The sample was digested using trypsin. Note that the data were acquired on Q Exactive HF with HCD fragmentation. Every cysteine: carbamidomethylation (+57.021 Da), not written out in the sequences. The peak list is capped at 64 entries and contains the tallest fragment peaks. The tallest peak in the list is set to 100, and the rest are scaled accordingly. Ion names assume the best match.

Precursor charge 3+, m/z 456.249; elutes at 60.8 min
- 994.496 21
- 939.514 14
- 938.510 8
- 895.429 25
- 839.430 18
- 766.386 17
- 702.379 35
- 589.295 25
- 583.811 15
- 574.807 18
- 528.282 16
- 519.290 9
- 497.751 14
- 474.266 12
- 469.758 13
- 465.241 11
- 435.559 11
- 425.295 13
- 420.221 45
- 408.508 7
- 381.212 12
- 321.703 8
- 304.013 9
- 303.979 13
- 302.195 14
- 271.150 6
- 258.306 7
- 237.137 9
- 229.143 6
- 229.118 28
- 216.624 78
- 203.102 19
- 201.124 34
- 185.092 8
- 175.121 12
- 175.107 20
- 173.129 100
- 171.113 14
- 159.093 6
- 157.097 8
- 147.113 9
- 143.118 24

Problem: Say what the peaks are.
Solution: y1 = 175.121 | y4 = 474.266 | y5 = 589.295 | y6 = 702.379 | y7 = 839.430 | y7^2 = 420.221 | y8 = 938.510 | y8^2 = 469.758 | y9^2 = 519.290 | y10^2 = 583.811 | b2 = 201.124 | y10-H2O^2 = 574.807 | a2 = 173.129 | VE internal = 229.118 | VH internal = 237.137

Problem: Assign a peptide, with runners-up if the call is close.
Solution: TVEVVHIDIADR
Estimated confidence: 0.99
Apparently also in the isolation window: TTGIVETHFSFK [z=3] - y1 = 147.113 | b2 = 203.102 | y3 = 381.212 | y4 = 528.282 | y6 = 766.386 | y7 = 895.429 | y8 = 994.496